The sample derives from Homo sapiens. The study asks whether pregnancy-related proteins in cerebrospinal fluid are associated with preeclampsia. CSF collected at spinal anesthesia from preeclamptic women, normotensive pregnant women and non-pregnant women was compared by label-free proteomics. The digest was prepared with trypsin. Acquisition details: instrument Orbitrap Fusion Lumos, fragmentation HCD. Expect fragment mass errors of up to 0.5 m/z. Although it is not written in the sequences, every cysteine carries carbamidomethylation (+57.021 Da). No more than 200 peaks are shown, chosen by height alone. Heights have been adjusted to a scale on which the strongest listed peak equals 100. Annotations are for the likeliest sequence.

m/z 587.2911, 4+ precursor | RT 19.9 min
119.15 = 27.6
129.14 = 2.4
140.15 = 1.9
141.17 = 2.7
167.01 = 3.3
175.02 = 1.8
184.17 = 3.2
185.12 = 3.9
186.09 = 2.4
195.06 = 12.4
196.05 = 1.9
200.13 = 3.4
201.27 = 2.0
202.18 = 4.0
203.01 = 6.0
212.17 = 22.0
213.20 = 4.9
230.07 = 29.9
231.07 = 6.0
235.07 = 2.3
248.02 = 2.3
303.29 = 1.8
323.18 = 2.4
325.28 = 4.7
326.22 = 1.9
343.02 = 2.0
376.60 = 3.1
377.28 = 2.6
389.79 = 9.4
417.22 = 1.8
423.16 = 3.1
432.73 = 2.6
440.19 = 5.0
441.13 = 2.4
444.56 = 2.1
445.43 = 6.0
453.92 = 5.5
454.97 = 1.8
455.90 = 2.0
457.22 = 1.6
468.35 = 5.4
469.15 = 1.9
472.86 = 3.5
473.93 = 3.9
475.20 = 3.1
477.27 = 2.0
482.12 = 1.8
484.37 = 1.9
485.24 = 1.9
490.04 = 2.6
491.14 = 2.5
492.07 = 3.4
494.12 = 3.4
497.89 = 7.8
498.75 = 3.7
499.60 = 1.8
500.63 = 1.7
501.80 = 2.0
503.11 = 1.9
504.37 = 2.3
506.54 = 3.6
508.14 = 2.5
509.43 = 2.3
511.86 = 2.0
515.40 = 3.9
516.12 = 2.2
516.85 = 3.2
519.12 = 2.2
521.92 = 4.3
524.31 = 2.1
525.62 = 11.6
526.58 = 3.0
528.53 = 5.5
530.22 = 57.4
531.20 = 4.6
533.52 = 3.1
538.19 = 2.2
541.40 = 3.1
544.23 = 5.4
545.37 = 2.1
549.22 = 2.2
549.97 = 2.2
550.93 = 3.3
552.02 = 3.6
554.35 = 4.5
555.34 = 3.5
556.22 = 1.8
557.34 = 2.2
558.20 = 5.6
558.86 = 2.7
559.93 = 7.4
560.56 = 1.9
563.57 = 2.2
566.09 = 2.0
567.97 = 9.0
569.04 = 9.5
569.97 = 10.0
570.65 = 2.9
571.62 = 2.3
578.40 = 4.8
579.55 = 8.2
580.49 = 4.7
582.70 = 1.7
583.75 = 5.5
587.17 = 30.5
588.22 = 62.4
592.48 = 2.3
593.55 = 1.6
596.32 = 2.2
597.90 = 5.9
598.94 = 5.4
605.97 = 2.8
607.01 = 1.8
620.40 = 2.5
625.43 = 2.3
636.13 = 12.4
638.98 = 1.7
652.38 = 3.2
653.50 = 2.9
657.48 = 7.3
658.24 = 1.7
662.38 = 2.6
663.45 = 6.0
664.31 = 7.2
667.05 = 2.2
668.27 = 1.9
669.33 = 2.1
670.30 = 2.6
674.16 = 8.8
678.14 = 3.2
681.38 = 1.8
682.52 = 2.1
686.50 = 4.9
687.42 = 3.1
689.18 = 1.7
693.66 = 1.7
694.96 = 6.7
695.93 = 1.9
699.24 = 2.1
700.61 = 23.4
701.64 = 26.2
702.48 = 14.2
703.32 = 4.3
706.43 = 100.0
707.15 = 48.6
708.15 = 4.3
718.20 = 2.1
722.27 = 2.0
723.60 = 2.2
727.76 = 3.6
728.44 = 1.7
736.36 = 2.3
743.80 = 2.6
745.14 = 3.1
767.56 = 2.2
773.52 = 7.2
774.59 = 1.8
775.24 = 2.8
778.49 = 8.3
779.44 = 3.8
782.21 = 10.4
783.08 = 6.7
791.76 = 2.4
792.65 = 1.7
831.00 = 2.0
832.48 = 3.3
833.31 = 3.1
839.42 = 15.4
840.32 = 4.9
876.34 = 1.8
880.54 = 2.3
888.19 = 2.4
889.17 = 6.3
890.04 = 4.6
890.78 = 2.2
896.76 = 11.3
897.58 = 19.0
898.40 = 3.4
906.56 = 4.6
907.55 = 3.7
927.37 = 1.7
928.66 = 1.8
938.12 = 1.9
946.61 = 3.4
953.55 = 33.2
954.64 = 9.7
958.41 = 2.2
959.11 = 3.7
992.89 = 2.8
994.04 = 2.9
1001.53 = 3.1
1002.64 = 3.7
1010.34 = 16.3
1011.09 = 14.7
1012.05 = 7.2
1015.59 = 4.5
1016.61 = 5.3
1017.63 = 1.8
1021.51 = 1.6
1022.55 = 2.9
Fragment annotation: y6 = 778.49, y6²⁺ = 389.79, y12²⁺ = 782.21, y13²⁺ +N = 839.42, y14²⁺ +D = 896.76, y15²⁺ +L = 953.55, y15³⁺ = 636.13, y16²⁺ +N = 1010.34, y16³⁺ = 674.16, y17³⁺ +P = 706.43, b2 +TQ = 230.07, b6 = 669.33, b2-H2O = 212.17, y6+i = 779.44
Peptide call: TQPNLDNCPFHDQ(deam)PHLKRK (confidence 0.50); or TQPNLDN(deam)CPFHDQPHLKRK (confidence 0.35)
The doubt is over which residue is modified.
From protein: Cystatin-C (CST3, P01034) | Neutral mass: 2345.135 Da